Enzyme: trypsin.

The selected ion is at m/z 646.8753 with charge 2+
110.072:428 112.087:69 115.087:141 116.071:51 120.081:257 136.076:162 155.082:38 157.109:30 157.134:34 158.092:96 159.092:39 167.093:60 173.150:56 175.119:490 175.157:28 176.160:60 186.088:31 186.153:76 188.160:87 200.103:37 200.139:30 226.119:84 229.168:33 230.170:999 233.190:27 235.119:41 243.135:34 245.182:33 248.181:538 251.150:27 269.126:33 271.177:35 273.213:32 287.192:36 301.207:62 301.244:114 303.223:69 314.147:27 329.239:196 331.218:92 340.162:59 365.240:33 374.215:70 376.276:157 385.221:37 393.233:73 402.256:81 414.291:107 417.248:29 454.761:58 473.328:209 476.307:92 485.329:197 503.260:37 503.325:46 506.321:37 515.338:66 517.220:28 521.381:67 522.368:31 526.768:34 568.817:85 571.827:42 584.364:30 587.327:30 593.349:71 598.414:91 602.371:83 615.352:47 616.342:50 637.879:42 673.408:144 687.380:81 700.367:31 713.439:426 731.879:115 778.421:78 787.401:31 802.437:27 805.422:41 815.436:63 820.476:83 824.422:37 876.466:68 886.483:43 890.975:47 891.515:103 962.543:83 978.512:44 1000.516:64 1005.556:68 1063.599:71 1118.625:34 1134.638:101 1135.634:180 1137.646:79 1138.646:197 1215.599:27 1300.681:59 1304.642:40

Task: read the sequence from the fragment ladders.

Precursor at m/z 646.8753 and 2+, hence neutral mass 1291.736 Da.

y ions read from the C-terminal end; the starting point is water plus a proton (19.018):
y1 175.119: +156.101 = R
y? 778.421: +603.302 = a stretch that the mass alone does not identify
y? 962.543: +184.122 = a gap that fits A + L/I (order open)
What is left from the last y ion to MH+: 330.20 = T with the terminal +229.16

b series, reading in from the N-terminus, initial value a proton (1.007):
b1 331.218: +330.211 = T with the terminal +229.16
b2 402.256: +71.038 = A
b3 515.338: +113.082 = L/I
b4 602.371: +87.033 = S
b5 673.408: +71.037 = A
b6 820.476: +147.068 = F
b7 891.515: +71.039 = A
b8 1005.556: +114.041 = N
Beyond the last b ion, up to the whole peptide (MH+, less water): 269.18 = a gap that fits L/I + R (order open)

Between the cleavages of b 1005.556 and y 175.119, by the precursor mass: 113.08 = L/I

The matched peptide reads [TMT6plex]-TALSAFANIR and has a calculated mass of 1291.745 Da. The mass differences alone cannot distinguish L from I.

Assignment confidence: 0.90
Assigned peaks: whole tag (230.170), y1 (175.119), Imm-F (120.081), b5 (673.408), b7 (891.515), y1-NH3 (158.092), b1 (331.218), y9 (962.543), b4 (602.371), b6 (820.476), b2 (402.256), y7 (778.421), a1 (303.223), Imm-R-NH3 (112.087), b8 (1005.556), b3 (515.338), prec-H2O²⁺ (637.879), y3-NH3 (385.221), y2-NH3 (271.177), b4-H2O (584.364), y1-H2O (157.109)